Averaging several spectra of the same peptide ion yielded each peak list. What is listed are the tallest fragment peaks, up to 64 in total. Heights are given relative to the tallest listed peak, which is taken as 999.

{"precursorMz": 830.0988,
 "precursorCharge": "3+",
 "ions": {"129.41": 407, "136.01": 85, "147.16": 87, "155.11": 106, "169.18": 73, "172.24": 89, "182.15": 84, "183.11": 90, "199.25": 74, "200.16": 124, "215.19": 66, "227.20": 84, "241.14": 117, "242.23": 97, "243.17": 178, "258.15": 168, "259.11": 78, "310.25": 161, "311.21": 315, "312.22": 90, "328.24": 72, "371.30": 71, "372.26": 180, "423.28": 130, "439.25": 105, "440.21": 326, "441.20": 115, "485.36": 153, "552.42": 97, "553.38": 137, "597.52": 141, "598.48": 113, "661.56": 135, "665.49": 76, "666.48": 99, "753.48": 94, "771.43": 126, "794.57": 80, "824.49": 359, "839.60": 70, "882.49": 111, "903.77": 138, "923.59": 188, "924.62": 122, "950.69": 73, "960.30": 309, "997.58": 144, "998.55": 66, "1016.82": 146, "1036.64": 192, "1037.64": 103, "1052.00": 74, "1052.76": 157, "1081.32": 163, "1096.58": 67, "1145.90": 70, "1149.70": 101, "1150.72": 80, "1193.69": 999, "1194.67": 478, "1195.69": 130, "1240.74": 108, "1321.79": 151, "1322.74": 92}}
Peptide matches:
  QAQEIIEELLKPVDESQDLYK: 0.99
Molecular formula: C110H178N26O39; Calculated mass: 2487.2744 Da; Backbone bonds with an ion: 15 of 20; Order not shown by the fragments: Q1-A2, E7-L10, Q17-D18
Ion assignments:
y1 147.16
a2 172.24
b2-H2O 182.15
b2-NH3 183.11
b2 200.16
y2 310.25
b3-NH3 311.21
b3 328.24
y3 423.28
b4-H2O 439.25
b4-NH3 440.21
b4-NH3+i 441.20
b5-H2O 552.42
b5-NH3 553.38
y10²⁺ 597.52
y11²⁺ 661.56
b6-H2O 665.49
y5 666.48
y6 753.48
b7-H2O 794.57
prec-H2O³⁺ 824.49
y7 882.49
y15²⁺ 903.77
b8-H2O 923.59
b8-H2O+i 924.62
y16²⁺ 960.30
y8 997.58
y8+i 998.55
y17²⁺ 1016.82
b9-H2O 1036.64
y18²⁺ or b19-H2O²⁺ 1081.32
y9 1096.58
b10-H2O 1149.70
y10 1193.69
y10+i 1194.67
y11 1321.79
y11+i 1322.74

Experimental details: The material is from Zea mays. Fragmentation method: HCD. Fragments were measured at unit resolution, so match them within 0.5 m/z.